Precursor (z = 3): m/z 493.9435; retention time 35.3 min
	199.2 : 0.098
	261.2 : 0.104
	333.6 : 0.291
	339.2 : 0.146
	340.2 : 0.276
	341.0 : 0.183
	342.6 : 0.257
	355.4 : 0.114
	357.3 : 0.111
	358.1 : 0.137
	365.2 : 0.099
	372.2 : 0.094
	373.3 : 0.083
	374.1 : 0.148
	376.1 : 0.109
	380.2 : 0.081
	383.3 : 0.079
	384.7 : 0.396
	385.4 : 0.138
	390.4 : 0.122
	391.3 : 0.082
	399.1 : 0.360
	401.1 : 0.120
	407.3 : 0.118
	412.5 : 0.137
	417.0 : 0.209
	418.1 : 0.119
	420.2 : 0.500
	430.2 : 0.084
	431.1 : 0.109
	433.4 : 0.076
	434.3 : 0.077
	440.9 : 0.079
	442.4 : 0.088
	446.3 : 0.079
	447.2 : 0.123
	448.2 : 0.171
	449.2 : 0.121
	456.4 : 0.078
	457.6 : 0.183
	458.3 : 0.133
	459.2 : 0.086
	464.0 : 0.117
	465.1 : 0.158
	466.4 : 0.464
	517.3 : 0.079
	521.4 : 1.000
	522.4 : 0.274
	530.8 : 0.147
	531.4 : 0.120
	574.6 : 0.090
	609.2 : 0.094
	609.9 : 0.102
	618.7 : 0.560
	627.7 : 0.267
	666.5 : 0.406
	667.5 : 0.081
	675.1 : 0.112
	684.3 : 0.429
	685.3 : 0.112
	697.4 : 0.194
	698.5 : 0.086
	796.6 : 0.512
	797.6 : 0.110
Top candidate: LLKVENVYTSTGR (confident)
Modified residues: none
Elemental formula: C65H110N18O21
Matched intensity: 38%
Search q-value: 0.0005
Source protein: 40S ribosomal protein S4 (rpS4-3, O62594)
What each peak is: 199.2 a2 | 355.4 b3 | 383.3 y7-18^2 | 399.1 b7^2 | 420.2 y4 | 456.4 y12^3 | 521.4 y5 | 522.4 y5 M+1 | 530.8 b9^2 | 574.6 b10^2 | 627.7 y11^2 | 684.3 y6 | 685.3 y6 M+1 | 697.4 b6 | 698.5 b6 M+1 | 796.6 b7 | 797.6 b7 M+1

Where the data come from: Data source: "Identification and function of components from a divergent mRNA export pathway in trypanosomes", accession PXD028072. Sample from Trypanosoma cruzi Dm28c. Conditions of this sample: strain: Dm28c; genotype: wild type. The proteins underwent trypsin digestion. Spectra were acquired on LTQ Orbitrap XL ETD. Expect fragment mass errors of up to 0.5 m/z.